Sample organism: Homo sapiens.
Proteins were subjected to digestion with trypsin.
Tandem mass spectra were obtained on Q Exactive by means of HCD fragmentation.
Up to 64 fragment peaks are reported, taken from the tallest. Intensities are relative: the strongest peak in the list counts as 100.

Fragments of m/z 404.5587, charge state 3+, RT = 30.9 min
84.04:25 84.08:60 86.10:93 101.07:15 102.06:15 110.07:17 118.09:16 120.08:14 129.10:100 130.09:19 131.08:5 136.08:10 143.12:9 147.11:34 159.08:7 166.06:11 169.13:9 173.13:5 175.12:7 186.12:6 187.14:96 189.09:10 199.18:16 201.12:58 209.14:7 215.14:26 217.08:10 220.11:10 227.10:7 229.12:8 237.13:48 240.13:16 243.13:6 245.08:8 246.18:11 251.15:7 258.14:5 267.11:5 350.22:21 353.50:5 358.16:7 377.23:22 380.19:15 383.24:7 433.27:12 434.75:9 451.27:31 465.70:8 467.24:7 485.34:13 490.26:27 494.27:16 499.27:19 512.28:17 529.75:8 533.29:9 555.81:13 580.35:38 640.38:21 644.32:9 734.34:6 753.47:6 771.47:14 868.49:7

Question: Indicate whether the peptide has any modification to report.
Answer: The answer is no.

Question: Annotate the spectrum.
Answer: 147.11 = y1 +K; 246.18 = y2 +V; 383.24 = y3 +H; 512.28 = y4 +E; 640.38 = y5 +K; 753.47 = y6 +I; 377.23 = y6^2; 868.49 = y7 +D; 434.75 = y7^2; 499.27 = y8^2 +E; 555.81 = y9^2 +L; 215.14 = b2 +TL; 129.10 = y1-H2O; 130.09 = y1-NH3; 494.27 = y4-H2O; 490.26 = y8-H2O^2; 187.14 = a2; 358.16 = internal-LED; 84.04 = imm E-H2O; 84.08 = imm K-NH3; 86.10 = imm L/I; 102.06 = imm E; 110.07 = imm H

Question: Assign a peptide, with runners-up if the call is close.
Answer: TLEDIKEHVK - near certain, 99%

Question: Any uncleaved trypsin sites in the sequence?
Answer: The chain stayed uncut after K6, which makes 1.

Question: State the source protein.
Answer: 26S proteasome non-ATPase regulatory subunit 3 (PSMD3, O43242), residues 71 to 80.